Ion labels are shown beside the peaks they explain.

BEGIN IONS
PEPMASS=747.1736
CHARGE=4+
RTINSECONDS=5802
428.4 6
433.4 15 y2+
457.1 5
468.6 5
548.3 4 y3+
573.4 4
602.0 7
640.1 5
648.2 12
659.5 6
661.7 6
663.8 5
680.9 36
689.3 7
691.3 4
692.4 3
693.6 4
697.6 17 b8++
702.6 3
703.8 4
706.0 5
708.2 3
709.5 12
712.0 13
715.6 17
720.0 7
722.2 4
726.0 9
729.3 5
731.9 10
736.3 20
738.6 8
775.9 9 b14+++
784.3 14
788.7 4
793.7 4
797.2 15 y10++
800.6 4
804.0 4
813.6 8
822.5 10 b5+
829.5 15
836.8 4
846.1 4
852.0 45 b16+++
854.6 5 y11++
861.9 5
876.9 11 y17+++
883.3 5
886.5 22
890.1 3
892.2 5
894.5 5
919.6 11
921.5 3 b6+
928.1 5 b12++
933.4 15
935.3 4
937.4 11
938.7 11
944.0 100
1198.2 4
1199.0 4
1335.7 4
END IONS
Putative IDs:
1) (tmt)-QYTEAVK(tmt)DC(cam)TEALK(tmt)LDGK(tmt), high
Mods: a TMT 6/10/11-plex tag on the N-terminus, a TMT 6/10/11-plex tag on K7, carbamidomethylation on C9, a TMT 6/10/11-plex tag on K14 and a TMT 6/10/11-plex tag on K18; Chemical formula: C120[13C]16H225N27[15N]4O40S; Calculated mass: 2984.6664 Da; Error: -0.4 ppm; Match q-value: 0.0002; From protein: Mitochondrial import receptor subunit TOM34 (TOMM34, Q15785); Protein positions: 242-259; Precursor neutral mass: 2984.665 Da

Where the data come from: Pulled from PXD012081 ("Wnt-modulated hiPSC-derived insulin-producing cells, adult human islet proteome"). The biological material was derived from Homo sapiens. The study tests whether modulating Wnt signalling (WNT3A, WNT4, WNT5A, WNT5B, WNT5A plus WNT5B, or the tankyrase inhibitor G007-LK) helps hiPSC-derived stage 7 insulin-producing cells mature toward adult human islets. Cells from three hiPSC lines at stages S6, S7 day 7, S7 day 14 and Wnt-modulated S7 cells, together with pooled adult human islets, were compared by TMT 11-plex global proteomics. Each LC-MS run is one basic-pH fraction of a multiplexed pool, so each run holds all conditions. Conditions of this sample: run type: fraction series; material: hiPSC-derived pancreatic endocrine cells and adult pancreatic islets (mixed in TMT pool); extract: basic pH reversed-phase peptide fraction. Protease for the digest: trypsin. Instrument and fragmentation method: Orbitrap Fusion, CID. Fragment m/z values are accurate only to about 0.5.